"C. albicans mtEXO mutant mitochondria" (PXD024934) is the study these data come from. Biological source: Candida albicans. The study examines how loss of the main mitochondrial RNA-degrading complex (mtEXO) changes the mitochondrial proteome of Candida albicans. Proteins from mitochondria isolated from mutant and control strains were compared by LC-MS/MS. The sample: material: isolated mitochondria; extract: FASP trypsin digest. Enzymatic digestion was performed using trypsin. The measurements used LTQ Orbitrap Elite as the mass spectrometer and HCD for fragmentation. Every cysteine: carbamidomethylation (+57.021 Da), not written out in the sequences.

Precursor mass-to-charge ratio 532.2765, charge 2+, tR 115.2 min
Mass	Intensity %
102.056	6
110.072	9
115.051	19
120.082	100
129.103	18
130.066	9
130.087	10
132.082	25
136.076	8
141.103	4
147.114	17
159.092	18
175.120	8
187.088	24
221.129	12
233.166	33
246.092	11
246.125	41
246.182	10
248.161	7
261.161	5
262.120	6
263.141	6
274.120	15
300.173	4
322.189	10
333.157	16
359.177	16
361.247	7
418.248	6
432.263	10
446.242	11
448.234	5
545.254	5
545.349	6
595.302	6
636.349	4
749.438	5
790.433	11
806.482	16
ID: SWNMLWVK (confidence 0.99)
Modified residues: none; Elemental formula: C51H74N12O11S; Precursor mass error: +6.0 ppm; Bonds covered: 5 of 7; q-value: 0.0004; From protein: S-adenosylmethionine permease GAP4 (GAP4, Q59WB3)
Interpreted peaks: y1 +K (147.114), y2 +V (246.182), y3 +W (432.263), y4 +L (545.349), y6 +NM (790.433), b2 +SW (274.120), y1-H2O (129.103), y1-NH3 (130.087), a2 (246.125), int(NML) (359.177), int(WNML) (545.254), imm(W) (159.092)